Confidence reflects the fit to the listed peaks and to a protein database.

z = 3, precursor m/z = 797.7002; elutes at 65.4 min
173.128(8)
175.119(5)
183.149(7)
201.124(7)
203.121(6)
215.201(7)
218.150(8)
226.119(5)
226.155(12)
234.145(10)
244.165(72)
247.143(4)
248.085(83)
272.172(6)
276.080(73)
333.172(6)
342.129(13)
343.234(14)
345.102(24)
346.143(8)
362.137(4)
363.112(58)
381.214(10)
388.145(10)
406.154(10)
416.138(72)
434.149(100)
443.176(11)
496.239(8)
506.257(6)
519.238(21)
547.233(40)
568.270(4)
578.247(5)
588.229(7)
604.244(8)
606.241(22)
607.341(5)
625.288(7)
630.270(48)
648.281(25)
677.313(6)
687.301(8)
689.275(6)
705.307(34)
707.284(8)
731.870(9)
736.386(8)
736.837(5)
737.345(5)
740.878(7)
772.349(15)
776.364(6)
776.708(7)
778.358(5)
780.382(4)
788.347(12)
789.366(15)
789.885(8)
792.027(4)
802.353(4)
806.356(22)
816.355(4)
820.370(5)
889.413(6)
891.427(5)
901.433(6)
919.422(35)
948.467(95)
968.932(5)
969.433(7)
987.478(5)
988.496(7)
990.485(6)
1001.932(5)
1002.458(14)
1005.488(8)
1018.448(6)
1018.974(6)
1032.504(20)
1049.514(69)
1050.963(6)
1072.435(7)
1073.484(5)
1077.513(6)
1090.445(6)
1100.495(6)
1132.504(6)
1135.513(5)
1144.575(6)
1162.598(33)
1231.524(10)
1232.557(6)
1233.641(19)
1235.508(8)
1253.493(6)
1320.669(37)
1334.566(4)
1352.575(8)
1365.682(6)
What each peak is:
234.145: y2 +SK
381.214: y3 +F
496.239: y4 +D
625.288: y5 +E
772.349: y6 +F
919.422: y7 +F
1032.504: y8 +L
506.257: b4
816.355: b6 +M[+15.9949]Y
736.837: b12^2
776.364: precursor-CH4SO^3
792.027: precursor-NH3^3
737.345: b12^2+i
Candidate: KYVDM[+15.9949]YADNDKLFFEDFSK
Reliability: 90%
Theoretical neutral mass: 2390.0777 Da; Error: +0.5 ppm; Bonds covered: 9 of 18; From protein: Cytochrome c peroxidase, mitochondrial (Esi_0009_0009, D8LTK5)

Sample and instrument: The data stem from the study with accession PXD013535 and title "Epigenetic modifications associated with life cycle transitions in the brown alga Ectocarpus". Derived from Ectocarpus siliculosus. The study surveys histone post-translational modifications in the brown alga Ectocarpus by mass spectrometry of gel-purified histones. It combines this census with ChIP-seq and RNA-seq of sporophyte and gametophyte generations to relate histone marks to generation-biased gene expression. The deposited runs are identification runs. Sample details: strain: Ec32; material: histones from isolated nuclei; extract: acid-extracted histones, SDS-PAGE gel band, protease digest. The proteins had been digested by trypsin. Peptides were fragmented with HCD and the spectra were recorded on Q Exactive HF-X.